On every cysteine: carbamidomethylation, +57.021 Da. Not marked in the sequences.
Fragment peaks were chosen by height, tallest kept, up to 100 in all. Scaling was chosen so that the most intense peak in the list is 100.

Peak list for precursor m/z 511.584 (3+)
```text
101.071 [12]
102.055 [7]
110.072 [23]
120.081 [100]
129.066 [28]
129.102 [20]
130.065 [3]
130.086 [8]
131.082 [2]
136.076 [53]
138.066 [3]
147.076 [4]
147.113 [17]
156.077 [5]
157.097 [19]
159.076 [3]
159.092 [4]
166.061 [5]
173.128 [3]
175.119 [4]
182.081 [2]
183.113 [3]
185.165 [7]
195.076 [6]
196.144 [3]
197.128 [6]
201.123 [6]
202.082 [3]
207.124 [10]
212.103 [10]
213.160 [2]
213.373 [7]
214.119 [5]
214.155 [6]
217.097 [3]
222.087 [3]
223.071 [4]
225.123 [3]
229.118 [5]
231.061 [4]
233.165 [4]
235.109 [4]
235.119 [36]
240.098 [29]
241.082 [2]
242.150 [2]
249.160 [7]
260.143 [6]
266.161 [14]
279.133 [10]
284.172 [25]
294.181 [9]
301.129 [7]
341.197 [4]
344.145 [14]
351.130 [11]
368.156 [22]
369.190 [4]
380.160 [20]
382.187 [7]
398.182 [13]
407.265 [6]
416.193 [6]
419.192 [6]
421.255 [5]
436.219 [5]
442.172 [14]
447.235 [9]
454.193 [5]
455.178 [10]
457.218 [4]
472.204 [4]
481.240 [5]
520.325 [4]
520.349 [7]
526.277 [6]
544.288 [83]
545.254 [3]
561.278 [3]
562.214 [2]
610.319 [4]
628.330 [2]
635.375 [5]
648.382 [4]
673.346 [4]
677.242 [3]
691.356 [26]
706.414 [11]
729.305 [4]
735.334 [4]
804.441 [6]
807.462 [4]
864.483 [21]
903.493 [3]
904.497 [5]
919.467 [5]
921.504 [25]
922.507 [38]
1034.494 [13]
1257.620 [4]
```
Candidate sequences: {"EQQIDDLFPYHK": 0.99}
Modifications: none; Monoisotopic mass: 1531.7307 Da; Share of listed intensity explained: 53%; Backbone bonds with an ion: 8 of 11; Order not shown by the fragments: E1-I4
Identified fragments: immonium Q 101.071; a1 102.055; immonium H 110.072; immonium F 120.081; y1-H2O 129.102; y1-NH3 130.086; immonium Y 136.076; y1 147.113; int(ID-CO) 201.123; int(QI-CO) 214.155; int(ID) 229.118; int(DD) 231.061; b2-H2O 240.098; b2-NH3 241.082; int(QI) 242.150; y2-H2O 266.161; y2 284.172; int(YH) 301.129; int(IDD) 344.145; b3-H2O 368.156; int(PYH) 398.182; y3 447.235; int(QIDD) 472.204; b4-H2O 481.240; y4-H2O 526.277; y4 544.288; int(FPYH) 545.254; y5 691.356; b6 729.305; y6 804.441; y7 919.467; y8 1034.494; y10-H2O 1257.620

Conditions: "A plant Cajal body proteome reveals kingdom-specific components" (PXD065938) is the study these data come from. Organism(s): Nicotiana benthamiana. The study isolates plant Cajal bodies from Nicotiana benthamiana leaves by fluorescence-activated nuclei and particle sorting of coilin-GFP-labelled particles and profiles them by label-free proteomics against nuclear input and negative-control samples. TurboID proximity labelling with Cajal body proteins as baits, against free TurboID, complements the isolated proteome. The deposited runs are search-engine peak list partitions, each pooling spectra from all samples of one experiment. Experimental condition: material: leaf; extract: streptavidin-enriched biotinylated proteins; treatment: biotin labelling; method: Q Exactive HF, top7; pooled peak list. The protease used was trypsin. Fragments with a clear isotope pattern were recalculated as singly charged ions.